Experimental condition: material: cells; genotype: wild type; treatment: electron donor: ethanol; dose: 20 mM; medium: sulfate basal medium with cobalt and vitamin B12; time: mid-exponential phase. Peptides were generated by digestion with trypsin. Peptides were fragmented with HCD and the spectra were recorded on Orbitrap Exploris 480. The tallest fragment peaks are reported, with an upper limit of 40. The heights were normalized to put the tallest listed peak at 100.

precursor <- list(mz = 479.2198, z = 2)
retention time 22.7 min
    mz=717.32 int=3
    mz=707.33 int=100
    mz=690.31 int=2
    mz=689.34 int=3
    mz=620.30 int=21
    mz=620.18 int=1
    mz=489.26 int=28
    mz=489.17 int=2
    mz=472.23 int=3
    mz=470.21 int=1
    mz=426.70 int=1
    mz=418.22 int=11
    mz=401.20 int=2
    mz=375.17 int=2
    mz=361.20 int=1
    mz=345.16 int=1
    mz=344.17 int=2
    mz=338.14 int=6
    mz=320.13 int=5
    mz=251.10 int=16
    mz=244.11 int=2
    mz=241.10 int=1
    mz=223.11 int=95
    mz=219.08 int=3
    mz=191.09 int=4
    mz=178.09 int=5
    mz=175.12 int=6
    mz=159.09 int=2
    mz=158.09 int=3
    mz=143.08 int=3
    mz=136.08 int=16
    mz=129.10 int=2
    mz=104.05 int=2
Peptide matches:
#1 SYSMAGWR (99%)
Calculated mass: 956.4174 Da | Cleavages seen: 6 of 7 | Neutral mass: 956.425 Da
Marked peaks: 104.05 is M immonium, 136.08 is Y immonium, 158.09 is y1-NH3, 159.09 is W immonium, 175.12 is y1, 191.09 is int(SM-CO), 219.08 is int(SM), 223.11 is a2, 244.11 is int(GW), 251.10 is b2, 320.13 is b3-H2O, 338.14 is b3, 344.17 is y2-NH3, 345.16 is y6-H2O++, 361.20 is y2, 401.20 is y3-NH3, 418.22 is y3, 470.21 is precursor-H2O++, 472.23 is y4-NH3, 489.26 is y4, 620.30 is y5, 690.31 is y6-NH3, 707.33 is y6